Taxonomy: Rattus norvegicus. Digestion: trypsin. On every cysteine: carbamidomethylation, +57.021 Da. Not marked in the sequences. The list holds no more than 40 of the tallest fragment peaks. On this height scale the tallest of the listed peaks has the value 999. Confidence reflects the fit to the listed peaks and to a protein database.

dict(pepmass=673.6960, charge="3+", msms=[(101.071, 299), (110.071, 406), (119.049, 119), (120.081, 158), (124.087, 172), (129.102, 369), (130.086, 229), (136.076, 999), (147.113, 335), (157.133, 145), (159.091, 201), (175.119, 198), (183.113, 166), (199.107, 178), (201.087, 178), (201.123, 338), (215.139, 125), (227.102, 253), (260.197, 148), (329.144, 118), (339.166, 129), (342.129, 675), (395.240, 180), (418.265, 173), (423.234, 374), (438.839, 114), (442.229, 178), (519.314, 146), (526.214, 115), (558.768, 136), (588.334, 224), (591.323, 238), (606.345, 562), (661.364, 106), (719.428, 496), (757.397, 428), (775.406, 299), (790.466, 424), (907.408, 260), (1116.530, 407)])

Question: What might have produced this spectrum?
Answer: LTAHPAPSPEDLALSTGTIK 0.99

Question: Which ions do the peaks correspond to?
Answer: 110.07: imm H, 129.10: y1-18, 130.09: y1-17, 147.11: y1, 199.11: int PE-28, 201.12: y4-17(2+), 215.14: b2, 227.10: int PE, 260.20: y2, 342.13: int PED, 395.24: a4, 418.27: y4, 423.23: b4, 519.31: y5, 526.21: int PSPED, 558.77: b11(2+), 588.33: y6-18, 591.32: b6, 606.35: y6, 719.43: y7, 757.40: b8-18, 775.41: b8, 790.47: y8, 1116.53: b11

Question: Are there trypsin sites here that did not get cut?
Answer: None present.

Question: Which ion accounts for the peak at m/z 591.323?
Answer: The peak at m/z 591.323 is assigned to b6, which represents the first 6 residues (LTAHPA), charge 1+.